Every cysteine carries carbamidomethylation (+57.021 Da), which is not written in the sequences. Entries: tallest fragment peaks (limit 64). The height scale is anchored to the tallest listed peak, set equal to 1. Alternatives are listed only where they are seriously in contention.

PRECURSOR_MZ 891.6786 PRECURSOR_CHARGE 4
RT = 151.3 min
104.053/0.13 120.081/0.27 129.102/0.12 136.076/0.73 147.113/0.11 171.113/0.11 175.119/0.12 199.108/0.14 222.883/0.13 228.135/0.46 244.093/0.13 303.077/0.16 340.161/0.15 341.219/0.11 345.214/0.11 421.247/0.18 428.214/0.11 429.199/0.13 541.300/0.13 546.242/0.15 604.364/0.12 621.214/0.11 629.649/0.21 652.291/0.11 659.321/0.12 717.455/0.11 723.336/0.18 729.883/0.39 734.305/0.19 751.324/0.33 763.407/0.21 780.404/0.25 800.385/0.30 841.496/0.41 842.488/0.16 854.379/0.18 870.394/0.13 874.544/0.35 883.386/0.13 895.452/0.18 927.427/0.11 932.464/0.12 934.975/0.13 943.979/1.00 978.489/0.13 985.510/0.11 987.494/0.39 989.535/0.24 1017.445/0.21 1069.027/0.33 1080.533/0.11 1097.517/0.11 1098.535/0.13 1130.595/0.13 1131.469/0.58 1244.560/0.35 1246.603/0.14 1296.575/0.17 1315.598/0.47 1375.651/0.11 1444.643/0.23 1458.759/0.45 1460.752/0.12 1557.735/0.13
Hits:
#1 SGSEYNLPTFMSLYSPTETPSGSSTTPSSGRPLK, very likely, 90%
Modified residues: none
Molecular formula: C154H239N39O56S
Theoretical neutral mass: 3562.6774 Da
Precursor mass error: +2.2 ppm
Backbone bonds with an ion: 9 of 33
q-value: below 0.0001
Precursor neutral mass: 3562.685 Da
Order not fixed by the main ion series: S1-L7, P8-L13, T17-E18, P20-T26, P27-L33
Assignments: 147.113 y1+, 841.496 y8+, 421.247 y8++, 1458.759 y15+, 729.883 y15++, 780.404 y16++, 895.452 y18++, 943.979 y19++, 629.649 y19+++, 987.494 y20++, 1069.027 y21++, 751.324 b7+, 129.102 y1-H2O+, 934.975 y19-H2O++, 978.489 y20-H2O++, 621.214 b6-NH3+, 734.305 b7-NH3+, 723.336 a7+, 171.113 int PT-CO, 199.108 int PT, 228.135 int NL, 429.199 int PTET, 104.053 imm M, 120.081 imm F, 136.076 imm Y

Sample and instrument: In terms of species, the sample is from Homo sapiens. Tissue lysed in 5% SDS, S-Trap digestion with trypsin, nanoUPLC C18 (T3 HSS) 150 min gradient, Q Exactive HFX, data-dependent acquisition Top20. The sample: material: brain tissue; clinical group: idiopathic Parkinson's disease. The peptides come from proteins digested with trypsin. Fragmentation technique: HCD.